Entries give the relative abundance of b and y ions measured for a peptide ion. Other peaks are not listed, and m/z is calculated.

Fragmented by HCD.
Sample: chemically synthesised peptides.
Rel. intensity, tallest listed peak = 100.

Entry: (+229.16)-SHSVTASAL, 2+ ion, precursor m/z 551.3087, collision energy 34
132.102 | 24 <y1+>
203.139 | 32 <y2+>
320.684 | 74 <b4++>
371.208 | 100 <b5++>
406.727 | 85 <b6++>
450.243 | 65 <b7++>
454.261 | 24 <b2+>
485.761 | 18 <b8++>
541.293 | 50 <b3+>
640.362 | 62 <b4+>
741.409 | 29 <b5+>
812.446 | 26 <b6+>
899.478 | 18 <b7+>

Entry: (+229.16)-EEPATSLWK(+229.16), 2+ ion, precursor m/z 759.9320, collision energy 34
359.213 | 55 <b1+>
376.276 | 49 <y1+>
488.255 | 100 <b2+>
516.308 | 1 <y7++>
562.355 | 43 <y2+>
585.308 | 7 <b3+>
656.345 | 14 <b4+>
675.439 | 13 <y3+>
757.393 | 12 <b5+>
762.471 | 18 <y4+>
844.425 | 15 <b6+>
863.519 | 11 <y5+>
934.556 | 4 <y6+>
957.509 | 15 <b7+>
1031.609 | 45 <y7+>
1143.588 | 6 <b8+>
1160.651 | 7 <y8+>

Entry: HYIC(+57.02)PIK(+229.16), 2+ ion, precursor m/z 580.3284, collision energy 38
301.130 | 98 <b2+>
373.725 | 4 <y4++>
376.276 | 58 <y1+>
414.214 | 17 <b3+>
489.360 | 10 <y2+>
574.244 | 6 <b4+>
586.413 | 100 <y3+>
746.443 | 53 <y4+>
859.527 | 38 <y5+>
1022.591 | 11 <y6+>

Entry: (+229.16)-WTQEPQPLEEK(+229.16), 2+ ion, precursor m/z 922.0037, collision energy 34
376.276 | 88 <y1+>
416.250 | 96 <b1+>
422.753 | 4 <y5++>
505.318 | 61 <y2+>
517.297 | 46 <b2+>
535.308 | 4 <y7++>
634.361 | 30 <y3+>
645.356 | 50 <b3+>
774.398 | 100 <b4+>
844.498 | 86 <y5+>
871.451 | 6 <b5+>
999.510 | 25 <b6+>
1069.609 | 61 <y7+>
1198.652 | 6 <y8+>
1209.646 | 3 <b8+>
1326.710 | 2 <y9+>
1338.689 | 2 <b9+>
1427.758 | 2 <y10+>

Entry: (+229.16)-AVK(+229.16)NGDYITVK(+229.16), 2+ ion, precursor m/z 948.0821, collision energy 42
301.207 | 62 <b1+>
376.276 | 100 <y1+>
400.276 | 26 <b2+>
475.344 | 32 <y2+>
522.316 | 62 <b6++>
576.392 | 39 <y3+>
603.848 | 14 <b7++>
689.476 | 10 <y4+>
757.534 | 23 <b3+>
852.539 | 15 <y5+>
871.577 | 19 <b4+>
1024.588 | 16 <y7+>
1043.625 | 84 <b6+>
1206.688 | 11 <b7+>
1319.772 | 12 <b8+>

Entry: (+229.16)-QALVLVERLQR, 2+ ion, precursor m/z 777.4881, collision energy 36
175.119 | 88 <y1+>
303.178 | 12 <y2+>
358.229 | 100 <b1+>
416.262 | 38 <y3+>
429.266 | 75 <b2+>
542.350 | 81 <b3+>
569.861 | 19 <b8++>
572.363 | 41 <y4+>
598.877 | 6 <y10++>
626.403 | 9 <b9++>
641.418 | 75 <b4+>
690.432 | 34 <b10++>
701.405 | 12 <y5+>
754.502 | 59 <b5+>
800.474 | 12 <y6+>
853.571 | 44 <b6+>
913.558 | 22 <y7+>
982.613 | 41 <b7+>
1012.626 | 19 <y8+>
1125.710 | 16 <y9+>
1138.715 | 9 <b8+>
1196.747 | 31 <y10+>
1251.799 | 6 <b9+>
1379.857 | 56 <b10+>

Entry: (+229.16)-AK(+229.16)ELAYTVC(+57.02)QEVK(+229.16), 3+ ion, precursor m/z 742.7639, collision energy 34
301.207 | 5 <b1+>
329.736 | 3 <b2++>
376.276 | 63 <y1+>
394.258 | 26 <b3++>
446.742 | 9 <y5++>
450.800 | 26 <b4++>
475.344 | 46 <y2+>
486.318 | 63 <b5++>
567.850 | 74 <b6++>
604.387 | 58 <y3+>
618.374 | 100 <b7++>
667.908 | 37 <b8++>
732.445 | 31 <y4+>
747.923 | 20 <b9++>
787.508 | 5 <b3+>
811.952 | 13 <b10++>
876.474 | 19 <b11++>
892.476 | 51 <y5+>
900.592 | 7 <b4+>
926.008 | 5 <b12++>
963.542 | 3 <y12++>
971.629 | 12 <b5+>
991.544 | 17 <y6+>
1092.592 | 11 <y7+>
1134.692 | 6 <b6+>
1235.740 | 6 <b7+>
1255.655 | 5 <y8+>
1326.693 | 5 <y9+>
1334.808 | 2 <b8+>

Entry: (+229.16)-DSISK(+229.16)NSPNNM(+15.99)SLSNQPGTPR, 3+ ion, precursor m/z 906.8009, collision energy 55
175.119 | 41 <y1+>
272.172 | 49 <y2+>
345.197 | 100 <b1+>
430.241 | 3 <y4+>
432.229 | 83 <b2+>
495.305 | 6 <b5++>
527.294 | 22 <y5+>
545.313 | 22 <b3+>
552.327 | 7 <b6++>
595.843 | 5 <b7++>
632.345 | 16 <b4+>
701.391 | 3 <b9++>
758.412 | 3 <b10++>
769.395 | 2 <y7+>
969.511 | 4 <y9+>
989.603 | 2 <b5+>
1056.543 | 3 <y10+>

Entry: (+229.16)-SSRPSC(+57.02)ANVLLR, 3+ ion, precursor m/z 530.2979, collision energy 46
175.119 | 88 <y1+>
280.671 | 4 <b3++>
288.203 | 10 <y2+>
317.202 | 14 <b1+>
329.198 | 3 <b4++>
372.714 | 4 <b5++>
401.287 | 12 <y3+>
404.234 | 12 <b2+>
452.729 | 12 <b6++>
488.248 | 17 <b7++>
500.355 | 9 <y4+>
545.269 | 100 <b8++>
560.335 | 2 <b3+>
594.803 | 13 <b9++>
614.398 | 14 <y5+>
651.345 | 3 <b10++>
685.436 | 15 <y6+>
707.887 | 2 <b11++>
744.420 | 1 <b5+>
845.466 | 12 <y7+>
932.498 | 14 <y8+>
975.488 | 3 <b7+>
1029.551 | 32 <y9+>
1089.531 | 17 <b8+>
1188.599 | 2 <b9+>

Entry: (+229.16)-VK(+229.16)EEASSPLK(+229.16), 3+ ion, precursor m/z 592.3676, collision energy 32
293.710 | 19 <y3++>
329.239 | 14 <b1+>
337.226 | 5 <y4++>
343.752 | 9 <b2++>
376.276 | 61 <y1+>
408.273 | 26 <b3++>
472.794 | 70 <b4++>
489.360 | 18 <y2+>
508.313 | 39 <b5++>
551.829 | 48 <b6++>
586.413 | 45 <y3+>
595.345 | 100 <b7++>
673.445 | 18 <y4+>
700.414 | 17 <b9++>
723.932 | 21 <y9++>
760.477 | 23 <y5+>
831.514 | 18 <y6+>
960.556 | 8 <y7+>
1189.683 | 8 <b7+>

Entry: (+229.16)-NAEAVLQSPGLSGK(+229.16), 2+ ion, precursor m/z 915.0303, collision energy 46
344.213 | 50 <b1+>
376.276 | 12 <y1+>
415.250 | 33 <b2+>
433.297 | 15 <y2+>
520.329 | 19 <y3+>
544.293 | 100 <b3+>
558.335 | 2 <y9++>
615.330 | 79 <b4+>
633.413 | 4 <y4+>
690.435 | 5 <y5+>
714.398 | 36 <b5+>
787.488 | 17 <y6+>
827.482 | 9 <b6+>
874.520 | 5 <y7+>
955.541 | 3 <b7+>